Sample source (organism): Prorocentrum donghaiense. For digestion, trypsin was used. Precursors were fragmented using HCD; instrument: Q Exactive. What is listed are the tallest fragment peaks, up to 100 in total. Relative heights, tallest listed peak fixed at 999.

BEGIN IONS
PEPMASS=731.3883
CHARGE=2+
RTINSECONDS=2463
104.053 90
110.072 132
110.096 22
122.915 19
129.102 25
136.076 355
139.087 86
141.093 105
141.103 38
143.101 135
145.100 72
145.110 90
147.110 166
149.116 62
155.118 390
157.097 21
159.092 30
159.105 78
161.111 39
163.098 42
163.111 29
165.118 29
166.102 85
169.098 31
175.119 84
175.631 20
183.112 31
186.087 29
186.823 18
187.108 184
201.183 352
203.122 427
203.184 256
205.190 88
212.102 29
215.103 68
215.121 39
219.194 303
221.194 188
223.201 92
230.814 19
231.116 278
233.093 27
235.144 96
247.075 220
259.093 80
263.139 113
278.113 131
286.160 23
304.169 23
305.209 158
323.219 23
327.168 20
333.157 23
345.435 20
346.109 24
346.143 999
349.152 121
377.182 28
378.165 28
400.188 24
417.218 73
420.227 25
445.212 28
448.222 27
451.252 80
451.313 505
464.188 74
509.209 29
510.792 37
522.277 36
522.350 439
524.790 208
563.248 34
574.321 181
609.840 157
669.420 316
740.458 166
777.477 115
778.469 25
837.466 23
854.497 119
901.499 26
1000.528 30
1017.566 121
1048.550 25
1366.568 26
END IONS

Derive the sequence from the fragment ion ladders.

Converting the precursor at m/z 731.3883 (2+) to neutral mass gives 1460.762 Da.

y series, C-terminal residue first, counted from water plus a proton (19.018):
y1 451.313: +432.295 = K(+304.21)
y2 522.350: +71.037 = A
y3 669.420: +147.070 = F
y4 740.458: +71.038 = A
y5 854.497: +114.039 = N
y6 1017.566: +163.069 = Y
From the last y ion to the whole peptide (MH+): 444.20 = an unresolved gap

With a proton (1.007) as the starting point, the b ladder from the N-terminus reads:
b2 231.116: +230.109 = a gap that could be E + T, or M + V
b3 346.143: +115.027 = D
b4 445.212: +99.069 = V

These singly charged ions give only part of the sequence: [gap 230.109]DVYNAFAK(+304.21).

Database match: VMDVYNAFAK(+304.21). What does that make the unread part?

230.109: VM, 230.109 by calculation
Peptide mass: 1460.764 Da (calculated).

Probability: 99%
Assignments: 104.053 -> M immonium, 136.076 -> Y immonium, 203.122 -> a2, 231.116 -> b2, 305.209 -> tag ion, 333.157 -> internal NAF, 346.143 -> b3, 349.152 -> internal YNA, 377.182 -> internal VYN, 378.165 -> internal DVY, 417.218 -> a4, 445.212 -> b4, 451.313 -> y1, 522.350 -> y2, 669.420 -> y3, 740.458 -> y4, 837.466 -> y5-NH3, 854.497 -> y5, 1000.528 -> y6-NH3, 1017.566 -> y6